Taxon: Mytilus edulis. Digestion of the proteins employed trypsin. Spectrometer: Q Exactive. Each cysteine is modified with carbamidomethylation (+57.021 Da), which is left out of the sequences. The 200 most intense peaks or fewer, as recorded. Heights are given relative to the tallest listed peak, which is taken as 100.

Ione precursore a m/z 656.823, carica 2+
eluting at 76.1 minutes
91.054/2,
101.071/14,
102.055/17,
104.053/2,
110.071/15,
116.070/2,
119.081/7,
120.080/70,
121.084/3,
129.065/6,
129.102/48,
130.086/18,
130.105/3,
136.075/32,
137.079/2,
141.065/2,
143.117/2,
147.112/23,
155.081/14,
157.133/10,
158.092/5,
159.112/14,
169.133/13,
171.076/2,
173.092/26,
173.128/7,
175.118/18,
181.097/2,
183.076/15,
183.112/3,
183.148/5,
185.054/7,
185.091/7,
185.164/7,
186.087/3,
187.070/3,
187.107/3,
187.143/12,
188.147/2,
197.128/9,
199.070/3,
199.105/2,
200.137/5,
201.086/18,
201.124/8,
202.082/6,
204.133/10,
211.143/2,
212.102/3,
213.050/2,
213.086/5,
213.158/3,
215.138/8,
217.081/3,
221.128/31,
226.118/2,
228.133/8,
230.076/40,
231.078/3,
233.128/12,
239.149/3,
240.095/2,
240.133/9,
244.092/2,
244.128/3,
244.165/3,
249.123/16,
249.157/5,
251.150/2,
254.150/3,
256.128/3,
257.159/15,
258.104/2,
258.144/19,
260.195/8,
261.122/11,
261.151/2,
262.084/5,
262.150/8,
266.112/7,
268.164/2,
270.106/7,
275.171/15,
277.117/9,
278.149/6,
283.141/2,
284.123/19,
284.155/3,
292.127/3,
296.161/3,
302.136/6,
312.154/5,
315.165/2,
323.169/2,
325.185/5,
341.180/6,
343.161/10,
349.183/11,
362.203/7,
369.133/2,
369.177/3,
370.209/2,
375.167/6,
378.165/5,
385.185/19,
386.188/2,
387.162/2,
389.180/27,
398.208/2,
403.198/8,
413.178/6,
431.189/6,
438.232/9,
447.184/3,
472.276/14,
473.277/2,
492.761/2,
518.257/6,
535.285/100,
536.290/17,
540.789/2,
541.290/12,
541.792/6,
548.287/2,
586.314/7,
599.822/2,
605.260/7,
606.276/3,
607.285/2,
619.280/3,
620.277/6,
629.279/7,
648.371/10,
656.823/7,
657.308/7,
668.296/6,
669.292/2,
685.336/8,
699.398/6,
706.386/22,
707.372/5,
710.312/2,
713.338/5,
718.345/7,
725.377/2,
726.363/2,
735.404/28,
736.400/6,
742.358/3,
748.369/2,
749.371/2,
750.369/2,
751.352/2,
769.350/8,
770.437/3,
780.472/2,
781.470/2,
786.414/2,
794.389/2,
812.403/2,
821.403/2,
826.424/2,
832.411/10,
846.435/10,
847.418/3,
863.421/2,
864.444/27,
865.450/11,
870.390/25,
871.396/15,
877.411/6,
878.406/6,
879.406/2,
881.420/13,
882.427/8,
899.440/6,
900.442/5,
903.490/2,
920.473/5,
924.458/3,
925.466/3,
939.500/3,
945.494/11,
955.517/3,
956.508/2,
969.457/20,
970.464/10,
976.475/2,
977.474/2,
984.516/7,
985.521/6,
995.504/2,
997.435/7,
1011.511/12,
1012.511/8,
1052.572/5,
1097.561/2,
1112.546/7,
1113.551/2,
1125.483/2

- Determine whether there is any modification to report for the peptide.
  The answer is no.

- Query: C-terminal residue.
  Lysine, K.

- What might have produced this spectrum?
  EATFESLPYQK
Confidence: near certain

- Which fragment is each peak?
  101.071  immonium Q
102.055  a(1)
120.080  immonium F
121.084  immonium F isotope
129.102  y(1)-H2O
130.086  y(1)-NH3
130.105  y(1)-H2O isotope
136.075  immonium Y
137.079  immonium Y isotope
147.112  y(1)
173.092  a(2)
183.076  b(2)-H2O
201.086  b(2)
257.159  y(2)-H2O
258.144  y(2)-NH3
275.171  y(2)
284.123  b(3)-H2O
302.136  b(3)
378.165  internal TFE
389.180  internal PYQ
431.189  b(4)-H2O
438.232  y(3)
518.257  y(4)-NH3
535.285  y(4)
536.290  y(4) isotope
648.371  y(5)
656.823  precursor^2+
735.404  y(6)
846.435  y(7)-H2O
847.418  y(7)-NH3
864.444  y(7)
865.450  y(7) isotope
1011.511  y(8)
1012.511  y(8) isotope

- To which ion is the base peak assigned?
  The ion at m/z 535.285 is y(4), corresponding to the last 4 residues (PYQK), charge 1+.

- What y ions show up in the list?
  y1, y2, y3, y4, y5, y6, y7 and y8.

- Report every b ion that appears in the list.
  b2 and b3.